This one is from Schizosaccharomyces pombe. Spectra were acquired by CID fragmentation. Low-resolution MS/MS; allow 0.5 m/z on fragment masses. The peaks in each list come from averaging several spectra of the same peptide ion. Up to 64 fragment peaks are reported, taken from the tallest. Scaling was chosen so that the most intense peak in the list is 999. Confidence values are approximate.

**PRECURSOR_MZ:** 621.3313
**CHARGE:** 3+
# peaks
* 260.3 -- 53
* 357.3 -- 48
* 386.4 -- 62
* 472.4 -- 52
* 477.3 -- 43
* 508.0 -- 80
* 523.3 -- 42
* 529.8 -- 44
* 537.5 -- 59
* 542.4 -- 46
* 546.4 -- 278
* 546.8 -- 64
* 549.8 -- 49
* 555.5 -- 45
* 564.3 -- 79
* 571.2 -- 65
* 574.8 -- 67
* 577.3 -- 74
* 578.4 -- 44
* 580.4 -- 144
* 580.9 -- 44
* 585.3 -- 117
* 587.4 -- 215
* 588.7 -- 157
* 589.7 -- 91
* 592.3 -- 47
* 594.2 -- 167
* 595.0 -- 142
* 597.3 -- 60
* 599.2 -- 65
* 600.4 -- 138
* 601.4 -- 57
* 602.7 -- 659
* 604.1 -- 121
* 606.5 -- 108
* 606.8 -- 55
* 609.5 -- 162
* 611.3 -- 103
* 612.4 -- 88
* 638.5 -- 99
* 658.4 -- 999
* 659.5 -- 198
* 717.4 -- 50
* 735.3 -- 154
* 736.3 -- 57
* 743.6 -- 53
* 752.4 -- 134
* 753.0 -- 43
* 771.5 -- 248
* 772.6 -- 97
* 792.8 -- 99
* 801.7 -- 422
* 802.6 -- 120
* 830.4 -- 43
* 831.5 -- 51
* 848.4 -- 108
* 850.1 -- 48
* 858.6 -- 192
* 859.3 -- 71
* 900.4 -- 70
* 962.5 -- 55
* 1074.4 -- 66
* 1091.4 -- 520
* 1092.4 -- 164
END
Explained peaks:
- y2, 260.3
- y4, 472.4
- y5, 587.4
- y6, 658.4
- y7, 771.5
- y7^2+, 386.4
- y9^2+, 508.0
- y10^2+, 564.3
- b4, 477.3
- b6, 735.3
- b7, 848.4
- b8, 962.5
- b9, 1091.4
- b9^2+, 546.4
- b10^2+, 602.7
- b11^2+, 638.5
- b13^2+, 752.4
- b15^2+, 858.6
- b6-H2O, 717.4
- b7-H2O, 830.4
- y14^2+ or b14^2+, 801.7
- y6 isotope, 659.5
- b6 isotope, 736.3
- y7 isotope, 772.6
- b9 isotope, 1092.4
Candidates, best first:
  IFSEEELNEIADLVLK 0.99
Modifications: none | Molecular formula: C84H136N18O29 | Calculated mass: 1860.9721 Da | Matched intensity: 62% | Protein: Uncharacterized aminotransferase C6B12.04c (SPAC6B12.04c, O14209) | Position in protein: 193-208